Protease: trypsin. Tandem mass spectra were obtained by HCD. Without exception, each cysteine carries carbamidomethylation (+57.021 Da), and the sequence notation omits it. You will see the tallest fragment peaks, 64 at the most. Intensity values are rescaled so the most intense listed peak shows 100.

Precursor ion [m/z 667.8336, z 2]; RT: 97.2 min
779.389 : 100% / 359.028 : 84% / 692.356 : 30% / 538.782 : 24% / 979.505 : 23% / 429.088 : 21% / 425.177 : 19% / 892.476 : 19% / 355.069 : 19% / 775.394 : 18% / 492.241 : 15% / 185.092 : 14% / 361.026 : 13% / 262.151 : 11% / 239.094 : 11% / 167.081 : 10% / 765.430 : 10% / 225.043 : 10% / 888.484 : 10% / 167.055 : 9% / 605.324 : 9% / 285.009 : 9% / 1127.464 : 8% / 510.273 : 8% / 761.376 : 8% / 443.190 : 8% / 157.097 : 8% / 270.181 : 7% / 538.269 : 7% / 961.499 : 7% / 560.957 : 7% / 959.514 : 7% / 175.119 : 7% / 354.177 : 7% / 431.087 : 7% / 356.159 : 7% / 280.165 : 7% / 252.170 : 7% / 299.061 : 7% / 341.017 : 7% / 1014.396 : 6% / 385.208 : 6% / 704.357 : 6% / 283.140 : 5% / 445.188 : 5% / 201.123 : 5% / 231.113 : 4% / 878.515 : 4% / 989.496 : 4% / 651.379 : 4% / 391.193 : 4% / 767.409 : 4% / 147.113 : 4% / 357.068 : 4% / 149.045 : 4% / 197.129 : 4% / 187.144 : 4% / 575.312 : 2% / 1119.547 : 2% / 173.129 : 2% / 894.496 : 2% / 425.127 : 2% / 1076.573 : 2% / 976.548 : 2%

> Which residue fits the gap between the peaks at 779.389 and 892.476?
A difference of 113.087 is observed; it matches leucine or isoleucine (L/I), residue mass 113.084.

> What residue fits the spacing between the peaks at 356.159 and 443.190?
Here the gap is 87.031, a match for serine (S) with its residue mass of 87.032.

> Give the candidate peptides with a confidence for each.
[-17.0265]-QFPSISSLTESR [0.99]

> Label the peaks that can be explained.
y1 at 175.119; y2 at 262.151; y3 at 391.193; y4 at 492.241; y5 at 605.324; y6 at 692.356; y7 at 779.389; y8 at 892.476; y9 at 979.505; y10++ at 538.782; b3 at 356.159; b4 at 443.190; y7-H2O at 761.376; y9-H2O at 961.499; b4-H2O at 425.177; b5-H2O at 538.269; a2 at 231.113; internal PS-CO at 157.097; internal PS-H2O at 167.081; internal SI-CO at 173.129; internal PS at 185.092; internal SI at 201.123; internal PSIS at 385.208

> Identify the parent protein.
Runt-related transcription factor 2 (RUNX2, Q13950), residues 375 to 386.

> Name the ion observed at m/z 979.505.
For m/z 979.505, the assignment is y9: the last 9 residues (SISSLTESR), charge 1+.

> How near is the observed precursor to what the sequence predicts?
theoretical_mz=667.8330; error=+0.9 ppm.

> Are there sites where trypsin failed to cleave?
None.